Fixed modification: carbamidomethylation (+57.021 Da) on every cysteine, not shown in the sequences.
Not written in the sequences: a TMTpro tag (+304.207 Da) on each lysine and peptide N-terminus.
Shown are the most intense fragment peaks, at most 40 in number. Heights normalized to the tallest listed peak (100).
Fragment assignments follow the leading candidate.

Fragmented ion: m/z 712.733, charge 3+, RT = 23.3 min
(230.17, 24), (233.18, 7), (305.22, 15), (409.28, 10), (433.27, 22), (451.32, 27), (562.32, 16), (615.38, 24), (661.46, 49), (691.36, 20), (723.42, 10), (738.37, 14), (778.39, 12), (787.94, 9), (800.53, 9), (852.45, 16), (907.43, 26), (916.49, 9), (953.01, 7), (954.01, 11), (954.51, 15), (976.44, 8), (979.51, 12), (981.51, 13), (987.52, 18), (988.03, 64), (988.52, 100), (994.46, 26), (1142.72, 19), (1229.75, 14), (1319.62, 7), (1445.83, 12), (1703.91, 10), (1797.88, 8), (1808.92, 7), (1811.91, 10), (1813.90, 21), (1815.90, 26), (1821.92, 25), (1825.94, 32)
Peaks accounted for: 451.32 (y1), 661.46 (y3), 409.28 (y4²⁺), 1142.72 (y7), 1229.75 (y8), 615.38 (y8²⁺), 1445.83 (y10), 723.42 (y10²⁺), 787.94 (y11²⁺), 1703.91 (y12), 433.27 (b1), 562.32 (b2), 691.36 (b3), 778.39 (b4), 907.43 (b5), 994.46 (b6), 1319.62 (b9), 738.37 (b10²⁺), 800.53 (y4-NH3), 305.22 (intact tag)
Candidate: QEESESPVERPLK
Confidence: confident
Also possible: none in contention
Modifications: only the fixed ones | Chemical formula: C80[13C]14H156N20[15N]4O31 | Calculated mass: 2135.1719 Da | Cleavages seen: 9 of 12 | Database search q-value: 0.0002 | Protein: SRSF protein kinase 1 (SRPK1, Q96SB4) | Protein positions: 306-318 | Species: Homo sapiens | Measured neutral mass: 2135.177 Da

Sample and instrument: The sample is from Homo sapiens. The sample: material: cells. The sample was digested using trypsin. Fragmentation technique: HCD.